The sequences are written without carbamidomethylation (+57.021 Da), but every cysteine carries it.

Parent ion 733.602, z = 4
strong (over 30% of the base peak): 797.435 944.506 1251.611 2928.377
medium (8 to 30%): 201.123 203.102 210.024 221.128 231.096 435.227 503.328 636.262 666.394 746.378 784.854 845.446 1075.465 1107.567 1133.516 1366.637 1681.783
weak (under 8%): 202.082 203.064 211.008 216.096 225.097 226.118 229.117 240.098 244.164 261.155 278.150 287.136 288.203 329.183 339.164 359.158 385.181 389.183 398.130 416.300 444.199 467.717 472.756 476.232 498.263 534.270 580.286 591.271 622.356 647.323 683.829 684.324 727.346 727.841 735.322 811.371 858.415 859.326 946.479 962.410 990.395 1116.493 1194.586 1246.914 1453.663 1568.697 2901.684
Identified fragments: 944.506 [y7+] | 797.435 [y6+] | 1251.611 [y10+] | 666.394 [y5+] | 1107.567 [y8+] | 203.102 [a2+] | 1681.783 [y14+] | 231.096 [b2+] | 1366.637 [y11+] | 503.328 [y4+] | 1133.516 [b20++] | 636.262 [b5+] | 784.854 [y13++] | 201.123 [int(TV)] | 1453.663 [y12+] | 216.096 [int(NT)] | 229.117 [int(LD)] | 1194.586 [y9+] | 962.410 [b8-NH3+] | 1568.697 [y13+] | 684.324 [y11++ iso1] | 727.346 [y12++] | 203.064 [int(DS)] | 472.756 [y7++] | 416.300 [y3+] | 683.829 [y11++] | 534.270 [int(QNYK)] | 858.415 [y22+++] | 288.203 [y2+] | 287.136 [int(NTA)] | 359.158 [b3+]
Putative peptide: TEQNYKNTATVLDSDGSYFMYSKLR [secure]
Matched intensity: 56%
Cleavages seen: 16 of 24
Observed mass: 2930.379 Da
Residues the ladder does not order: T1-E2, N4-Y5, K6-V11, L24-R25

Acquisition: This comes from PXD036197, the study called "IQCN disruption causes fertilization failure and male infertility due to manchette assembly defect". The material is from Mus musculus. Sample details: strain: C57BL/6J; material: testis; time: 8 weeks of age; extract: calmodulin immunoprecipitation eluate. Cleavage enzyme: trypsin. MS/MS acquired on Q Exactive HF. Note that fragments of known charge are reported as if singly charged.